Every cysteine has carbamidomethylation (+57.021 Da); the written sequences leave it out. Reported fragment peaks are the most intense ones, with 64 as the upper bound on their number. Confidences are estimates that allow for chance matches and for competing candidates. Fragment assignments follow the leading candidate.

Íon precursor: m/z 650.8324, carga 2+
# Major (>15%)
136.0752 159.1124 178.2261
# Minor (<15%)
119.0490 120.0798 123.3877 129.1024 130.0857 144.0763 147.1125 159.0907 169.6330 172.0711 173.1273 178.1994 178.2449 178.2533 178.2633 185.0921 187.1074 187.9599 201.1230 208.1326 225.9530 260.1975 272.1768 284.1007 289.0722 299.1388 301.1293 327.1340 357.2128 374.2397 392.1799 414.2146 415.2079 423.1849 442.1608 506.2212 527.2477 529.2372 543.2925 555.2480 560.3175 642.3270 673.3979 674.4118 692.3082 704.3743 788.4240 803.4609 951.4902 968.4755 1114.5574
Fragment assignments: 147.11 -> y(1) | 260.20 -> y(2) | 374.24 -> y(3) | 560.32 -> y(4) | 673.40 -> y(5) | 788.42 -> y(6) | 951.49 -> y(7) | 1114.56 -> y(8) | 187.11 -> b(2) | 129.10 -> y(1)-H2O | 130.09 -> y(1)-NH3 | 357.21 -> y(3)-NH3 | 543.29 -> y(4)-NH3 | 159.11 -> a(2) | 299.14 -> YY-CO internal | 301.13 -> WN internal | 327.13 -> YY internal | 392.18 -> YDI internal | 414.21 -> IWN internal | 442.16 -> YYD internal | 529.24 -> DIWN internal | 555.25 -> YYDI internal | 136.08 -> imm Y | 159.09 -> imm W
Sequences that fit:
1. SVYYDIWNIK: 99%
PTMs: none; Theoretical neutral mass: 1299.6499 Da; Mass error: +0.2 ppm; Precursor neutral mass: 1299.650 Da; Residues whose order the peaks leave open: S1-V2

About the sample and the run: Sample from Arabidopsis thaliana. Sample conditions: strain: Col-0; method: IP-MS, 140 min gradient, Orbitrap. Protease used: trypsin. Note that fragmentation was by HCD.